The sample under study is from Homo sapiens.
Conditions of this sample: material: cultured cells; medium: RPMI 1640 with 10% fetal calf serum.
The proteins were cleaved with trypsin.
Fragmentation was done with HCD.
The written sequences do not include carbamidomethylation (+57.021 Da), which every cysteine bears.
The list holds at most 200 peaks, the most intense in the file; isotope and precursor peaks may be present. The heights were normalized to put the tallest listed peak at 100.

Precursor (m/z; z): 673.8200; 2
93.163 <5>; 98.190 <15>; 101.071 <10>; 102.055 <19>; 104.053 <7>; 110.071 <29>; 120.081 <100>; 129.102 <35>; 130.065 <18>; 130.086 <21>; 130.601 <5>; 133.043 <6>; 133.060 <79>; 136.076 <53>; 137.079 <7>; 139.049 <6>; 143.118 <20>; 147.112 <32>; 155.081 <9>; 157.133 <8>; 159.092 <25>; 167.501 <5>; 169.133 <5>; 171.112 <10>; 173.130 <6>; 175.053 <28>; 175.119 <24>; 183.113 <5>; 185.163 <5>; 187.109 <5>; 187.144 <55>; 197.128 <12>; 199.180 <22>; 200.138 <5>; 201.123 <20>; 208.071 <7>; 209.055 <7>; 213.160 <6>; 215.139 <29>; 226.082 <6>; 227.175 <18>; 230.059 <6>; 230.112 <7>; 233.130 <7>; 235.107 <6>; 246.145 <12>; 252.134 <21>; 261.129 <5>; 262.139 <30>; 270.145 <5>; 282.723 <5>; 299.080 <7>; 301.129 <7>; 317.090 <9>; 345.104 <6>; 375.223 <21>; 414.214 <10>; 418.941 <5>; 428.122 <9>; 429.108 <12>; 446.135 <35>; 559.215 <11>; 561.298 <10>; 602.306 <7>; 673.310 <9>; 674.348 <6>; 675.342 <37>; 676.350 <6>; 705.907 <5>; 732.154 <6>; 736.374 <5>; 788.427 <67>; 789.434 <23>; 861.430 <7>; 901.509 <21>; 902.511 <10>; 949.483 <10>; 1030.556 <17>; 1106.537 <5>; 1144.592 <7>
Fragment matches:
147.112 → y1+ +K
262.139 → y2+ +D
375.223 → y3+ +L
561.298 → y4+ +W
788.427 → y6+ +IN
901.509 → y7+ +I
1030.556 → y8+ +E
1144.592 → y9+ +N
317.090 → b2+ +[Acetyl]-CN
446.135 → b3+ +E
559.215 → b4+ +I
129.102 → y1-H2O+
130.086 → y1-NH3+
299.080 → b2-H2O+
428.122 → b3-H2O+
429.108 → b3-NH3+
175.053 → a1+
414.214 → internal INW
102.055 → imm E
133.043 → imm C(cam)
159.092 → imm W
789.434 → y6+ isotope
902.511 → y7+ isotope
Potential peptides:
#1 [Acetyl]-CNEIINWLDK [strong, 90%]
Theoretical neutral mass: 1345.6336 Da
Error: -6.1 ppm
Cleavages seen: 8 of 9
From protein: Heat shock cognate 71 kDa protein (HSPA8, P11142)
Observed mass: 1345.625 Da